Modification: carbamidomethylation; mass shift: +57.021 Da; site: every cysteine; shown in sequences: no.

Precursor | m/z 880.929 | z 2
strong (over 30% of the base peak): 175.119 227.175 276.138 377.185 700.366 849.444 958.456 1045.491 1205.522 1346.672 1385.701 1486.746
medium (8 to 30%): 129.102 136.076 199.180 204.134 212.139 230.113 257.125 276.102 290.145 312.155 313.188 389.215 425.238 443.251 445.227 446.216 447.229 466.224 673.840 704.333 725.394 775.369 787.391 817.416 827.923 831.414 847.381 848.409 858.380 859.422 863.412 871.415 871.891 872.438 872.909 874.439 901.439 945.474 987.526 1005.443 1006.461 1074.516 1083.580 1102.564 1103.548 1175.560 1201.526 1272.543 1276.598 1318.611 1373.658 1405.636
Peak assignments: 175.119 y1 +R, 290.145 y2 +D, 389.215 y3 +V, 700.366 y6 +PDV, 787.391 y7 +S, 901.439 y8 +N, 958.456 y9 +G, 1045.491 y10 +S, 1205.522 y11 +C, 1318.611 y12 +L, 1405.636 y13 +S, 227.175 b2 +LL, 443.251 b4 +Q[Deamidated]S, 425.238 b4-H2O, 199.180 a2, 312.155 internal PDV
ID: LLQ[Deamidated]SLCSGNSPDVVDR
Reliability: confident, 99%
Chemical formula: C72H121N21O28S
Explained intensity: 28%
Residues the ladder does not order: P11-V13

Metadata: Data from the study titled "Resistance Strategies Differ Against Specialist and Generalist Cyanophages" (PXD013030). Conditions of this sample: organism: Synechococcus; treatment: uninfected. Protein cleavage by trypsin. Measured on Q Exactive (HCD).